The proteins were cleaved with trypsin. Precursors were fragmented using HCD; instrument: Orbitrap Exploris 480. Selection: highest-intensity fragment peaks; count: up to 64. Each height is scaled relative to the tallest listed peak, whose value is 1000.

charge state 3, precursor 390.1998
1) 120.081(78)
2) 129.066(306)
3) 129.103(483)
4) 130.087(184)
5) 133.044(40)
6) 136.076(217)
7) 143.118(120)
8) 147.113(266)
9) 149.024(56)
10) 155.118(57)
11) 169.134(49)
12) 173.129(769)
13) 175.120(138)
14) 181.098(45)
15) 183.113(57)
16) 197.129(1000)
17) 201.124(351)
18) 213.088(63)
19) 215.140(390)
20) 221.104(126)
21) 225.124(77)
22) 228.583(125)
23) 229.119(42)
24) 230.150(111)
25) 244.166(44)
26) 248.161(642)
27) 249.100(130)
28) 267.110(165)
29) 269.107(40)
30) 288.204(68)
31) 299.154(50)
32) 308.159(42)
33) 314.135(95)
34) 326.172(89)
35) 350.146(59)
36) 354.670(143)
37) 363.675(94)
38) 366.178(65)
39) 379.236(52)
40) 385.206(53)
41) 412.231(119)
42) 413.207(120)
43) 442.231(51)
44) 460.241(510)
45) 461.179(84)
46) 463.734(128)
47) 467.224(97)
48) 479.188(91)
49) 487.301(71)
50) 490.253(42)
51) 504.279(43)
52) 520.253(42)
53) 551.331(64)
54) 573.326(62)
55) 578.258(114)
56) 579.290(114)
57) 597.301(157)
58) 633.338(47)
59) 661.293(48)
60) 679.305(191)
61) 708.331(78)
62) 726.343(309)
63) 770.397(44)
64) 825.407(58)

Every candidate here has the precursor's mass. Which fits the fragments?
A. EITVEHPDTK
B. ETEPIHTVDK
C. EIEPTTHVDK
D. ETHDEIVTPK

Candidate A. Matched ions (b and y): 10 for A, 1 for B, 2 for C and 2 for D.

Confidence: 0.99
Assignments: 129.103 (y1-H2O), 130.087 (y1-NH3), 147.113 (y1), 215.140 (a2), 225.124 (b2-H2O), 230.150 (y2-H2O), 248.161 (y2), 299.154 (y5++), 314.135 (int. PDT), 326.172 (b3-H2O), 350.146 (int. HPD), 354.670 (y6-H2O++), 363.675 (y6++), 366.178 (int. VEH), 413.207 (y7++), 442.231 (y4-H2O), 460.241 (y4), 463.734 (y8++), 467.224 (int. TVEH), 479.188 (int. EHPD), 579.290 (y5-H2O), 597.301 (y5), 708.331 (y6-H2O), 726.343 (y6), 825.407 (y7)